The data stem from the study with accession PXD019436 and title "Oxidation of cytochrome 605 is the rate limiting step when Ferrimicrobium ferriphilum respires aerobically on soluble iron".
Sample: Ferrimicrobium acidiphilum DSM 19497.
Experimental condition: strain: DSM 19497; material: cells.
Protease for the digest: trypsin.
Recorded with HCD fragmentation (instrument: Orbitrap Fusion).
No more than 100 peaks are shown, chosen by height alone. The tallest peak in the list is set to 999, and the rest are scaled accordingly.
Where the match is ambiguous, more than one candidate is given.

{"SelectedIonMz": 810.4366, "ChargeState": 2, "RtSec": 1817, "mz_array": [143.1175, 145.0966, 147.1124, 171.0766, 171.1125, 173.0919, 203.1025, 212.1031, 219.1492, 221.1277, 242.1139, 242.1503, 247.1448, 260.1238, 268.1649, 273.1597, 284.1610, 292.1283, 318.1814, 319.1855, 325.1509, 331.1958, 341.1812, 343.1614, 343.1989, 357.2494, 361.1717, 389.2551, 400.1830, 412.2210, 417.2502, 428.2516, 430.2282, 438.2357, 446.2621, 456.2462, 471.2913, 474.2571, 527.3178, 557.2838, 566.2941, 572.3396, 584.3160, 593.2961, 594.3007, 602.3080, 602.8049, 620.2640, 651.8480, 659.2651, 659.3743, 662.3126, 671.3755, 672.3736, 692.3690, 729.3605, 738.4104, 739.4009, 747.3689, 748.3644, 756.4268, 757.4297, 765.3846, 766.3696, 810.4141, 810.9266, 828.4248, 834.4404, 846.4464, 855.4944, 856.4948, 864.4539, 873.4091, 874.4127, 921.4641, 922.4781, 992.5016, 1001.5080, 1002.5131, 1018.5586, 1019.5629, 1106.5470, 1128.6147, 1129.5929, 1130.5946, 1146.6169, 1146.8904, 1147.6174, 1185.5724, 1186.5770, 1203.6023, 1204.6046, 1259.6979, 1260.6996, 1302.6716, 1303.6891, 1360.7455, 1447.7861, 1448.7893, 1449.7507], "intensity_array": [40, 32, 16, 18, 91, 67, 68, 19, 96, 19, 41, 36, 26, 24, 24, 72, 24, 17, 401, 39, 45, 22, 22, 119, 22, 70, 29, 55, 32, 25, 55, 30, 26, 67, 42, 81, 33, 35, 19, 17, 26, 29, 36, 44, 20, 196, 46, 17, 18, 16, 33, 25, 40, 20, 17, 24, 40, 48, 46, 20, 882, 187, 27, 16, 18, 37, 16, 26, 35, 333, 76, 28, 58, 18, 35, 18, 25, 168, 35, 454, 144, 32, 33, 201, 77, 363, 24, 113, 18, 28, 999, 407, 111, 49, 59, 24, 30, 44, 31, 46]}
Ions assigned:
mz,ion
147.1124,y(1) +K
357.2494,y(3) +PL
471.2913,y(4) +N
572.3396,y(5) +T
659.3743,y(6) +S
756.4268,y(7) +P
855.4944,y(8) +V
428.2516,y(8)^2
1018.5586,y(9) +Y
1146.6169,y(10) +Q
1259.6979,y(11) +L
1360.7455,y(12) +T
1447.7861,y(13) +S
173.0919,b(2) +TA
260.1238,b(3) +S
361.1717,b(4) +T
474.2571,b(5) +L
602.3080,b(6) +Q
765.3846,b(7) +Y
864.4539,b(8) +V
738.4104,y(7)-18
739.4009,y(7)-17
1128.6147,y(10)-18
1129.5929,y(10)-17
242.1139,b(3)-18
343.1614,b(4)-18
456.2462,b(5)-18
747.3689,b(7)-18
846.4464,b(8)-18
145.0966,a(2)
446.2621,a(5)
212.1031,int. NP
242.1503,int. LQ
284.1610,int. VPS
292.1283,int. QY
343.1989,int. TLQ
400.1830,int. PSTN
430.2282,int. STLQ
757.4297,y(7) 13C
856.4948,y(8) 13C
1019.5629,y(9) 13C
1130.5946,y(10)-17 13C
1147.6174,y(10) 13C
1260.6996,y(11) 13C
1448.7893,y(13) 13C
Candidates, best first:
* TASTLQYVPSTNPLK: 99%
Modifications: none
Elemental formula: C72H118N18O24
Precursor error: +1.2 ppm
Intensity explained: 54%
Species: Ferrimicrobium acidiphilum
Observed mass: 1618.859 Da
Stretches of unproven order: T1-A2, P13-L14